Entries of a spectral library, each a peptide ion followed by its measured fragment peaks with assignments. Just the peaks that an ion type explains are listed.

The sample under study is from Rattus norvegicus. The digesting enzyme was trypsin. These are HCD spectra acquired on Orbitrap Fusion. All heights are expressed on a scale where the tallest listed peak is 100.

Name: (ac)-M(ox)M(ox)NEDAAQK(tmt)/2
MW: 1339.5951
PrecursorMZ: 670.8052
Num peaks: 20
190.053 93 b1
230.170 92 intact tag
234.090 19 int. M(ox)N-28
262.085 38 int. M(ox)N
273.090 13 b2-64
337.089 19 b2
376.276 100 y1
387.133 9 b3-64
391.128 17 int. M(ox)NE
486.323 15 y2-18
487.308 35 y2-17
504.334 85 y2
506.154 11 int. M(ox)NED
516.175 10 b4-64
575.371 76 y3
646.408 61 y4
761.434 43 y5
872.465 12 y6-18
890.475 13 y6
1004.519 10 y7
Certainty: very strong

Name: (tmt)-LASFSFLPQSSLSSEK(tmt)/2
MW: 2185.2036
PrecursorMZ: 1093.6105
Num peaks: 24
120.081 11 imm F
226.118 13 int. PQ
230.170 100 intact tag
315.260 39 a1
343.255 63 b1
376.277 29 y1
414.292 30 b2
473.330 7 a3
501.324 24 b3
620.399 17 a4
630.383 8 b4-18
648.393 28 b4
679.383 21 y4
707.432 10 a5
717.414 11 b5-18
735.425 49 b5
854.500 20 a6
864.484 12 b6-18
879.497 7 y6
882.495 16 b6
966.530 10 y7
995.578 13 b7
996.576 15 b7 isotope
1191.641 22 y9
Certainty: very strong

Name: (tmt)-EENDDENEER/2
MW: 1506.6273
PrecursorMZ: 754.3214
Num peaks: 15
158.092 25 y1-17
175.119 96 y1
230.170 74 intact tag
304.162 71 y2
331.218 32 a1
359.213 34 b1
488.256 32 b2
547.248 39 y4
676.290 61 y5
717.327 59 b4
791.318 54 y6
832.354 100 b5
961.397 48 b6
1075.437 23 b7
1204.478 25 b8
Certainty: very strong

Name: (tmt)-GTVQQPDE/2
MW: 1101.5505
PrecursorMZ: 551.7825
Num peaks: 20
148.060 5 y1
185.092 24 int. PD-28
213.087 38 int. PD
230.170 26 intact tag
245.077 9 y2-18
263.087 26 y2
287.192 10 b1
342.130 6 y3-18
360.140 36 y3
360.245 15 a2
370.230 5 b2-18
388.240 65 b2
459.313 34 a3
469.298 6 b3-18
470.188 6 y4-18
487.308 95 b3
587.372 30 a4
615.367 100 b4
715.430 26 a5
743.425 31 b5
Certainty: very strong

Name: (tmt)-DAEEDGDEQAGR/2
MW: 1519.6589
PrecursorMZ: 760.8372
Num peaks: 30
158.092 18 y1-17
175.119 37 y1
230.170 26 intact tag
232.140 9 y2
286.151 9 y3-17
288.083 9 int. DGD
303.177 12 y3
345.197 52 b1
388.240 9 a2
414.208 9 y4-17
416.234 22 b2
417.125 8 int. EDGD
431.236 33 y4
517.282 13 a3
542.268 8 y5-18
545.277 51 b3
560.279 91 y5
646.328 8 a4
674.319 21 b4
732.327 100 y7
751.831 10 precursor-18^2+
789.346 55 b5
846.367 14 b6
847.353 17 y8
943.386 13 b7-18
961.395 75 b7
976.395 17 y9
1090.439 31 b8
1176.477 56 y11
1218.496 8 b9
Certainty: very strong

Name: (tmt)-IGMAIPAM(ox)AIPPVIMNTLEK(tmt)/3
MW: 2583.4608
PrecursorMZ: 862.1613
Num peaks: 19
230.170 100 intact tag
294.181 22 int. PPV
310.212 9 int. PVI
343.255 18 b1
376.277 57 y1
400.277 12 b2
407.265 14 int. IPPV
505.318 16 y2
531.317 15 b3
602.354 49 b4
618.402 9 y3
685.900 10 y10^2+
715.439 66 b5
719.450 11 y4
833.495 18 y5
883.530 9 b7
964.536 17 y6
1030.566 10 b8
1370.794 15 y10
Certainty: very strong